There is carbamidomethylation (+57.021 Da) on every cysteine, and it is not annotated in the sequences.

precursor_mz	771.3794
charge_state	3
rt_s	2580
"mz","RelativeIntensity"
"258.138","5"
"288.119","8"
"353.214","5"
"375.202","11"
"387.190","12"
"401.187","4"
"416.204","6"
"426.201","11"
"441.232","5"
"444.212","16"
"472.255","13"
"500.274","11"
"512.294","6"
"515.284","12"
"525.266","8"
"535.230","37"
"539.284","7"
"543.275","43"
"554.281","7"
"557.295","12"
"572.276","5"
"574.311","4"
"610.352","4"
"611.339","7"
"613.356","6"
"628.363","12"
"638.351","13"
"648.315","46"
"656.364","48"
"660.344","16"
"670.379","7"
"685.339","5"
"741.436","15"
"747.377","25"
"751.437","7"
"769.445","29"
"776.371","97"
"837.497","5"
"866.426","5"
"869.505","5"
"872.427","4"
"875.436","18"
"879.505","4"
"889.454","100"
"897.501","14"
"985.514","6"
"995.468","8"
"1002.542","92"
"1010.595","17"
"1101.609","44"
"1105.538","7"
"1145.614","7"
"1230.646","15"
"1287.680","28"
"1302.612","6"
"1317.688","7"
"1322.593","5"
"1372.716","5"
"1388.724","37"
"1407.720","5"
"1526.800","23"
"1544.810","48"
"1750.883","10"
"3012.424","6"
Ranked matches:
1. TAASSTALYEVLTEQSSGGGNIR: high
Mods: none
Molecular formula: C96H158N28O38
Mass error: -5.5 ppm
Explained intensity: 8%
Protein's organism: Flavobacterium johnsoniae
Neutral mass: 2311.116 Da
Residues whose order the peaks leave open: T1-Y9, V11-L12, T13-E14, S17-R23
Fragment ions: [(572.276, "b7-18"), (660.344, "y7"), (747.377, "y8"), (866.426, "b9"), (875.436, "y9"), (995.468, "b10"), (1105.538, "y11"), (1317.688, "y13")]

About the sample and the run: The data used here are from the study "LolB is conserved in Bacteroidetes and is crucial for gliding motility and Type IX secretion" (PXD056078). Organism of origin: Flavobacterium johnsoniae. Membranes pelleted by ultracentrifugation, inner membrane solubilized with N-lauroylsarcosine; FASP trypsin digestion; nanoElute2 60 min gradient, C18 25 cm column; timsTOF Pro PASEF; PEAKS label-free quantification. Protease used: trypsin. Data were collected on timsTOF Pro.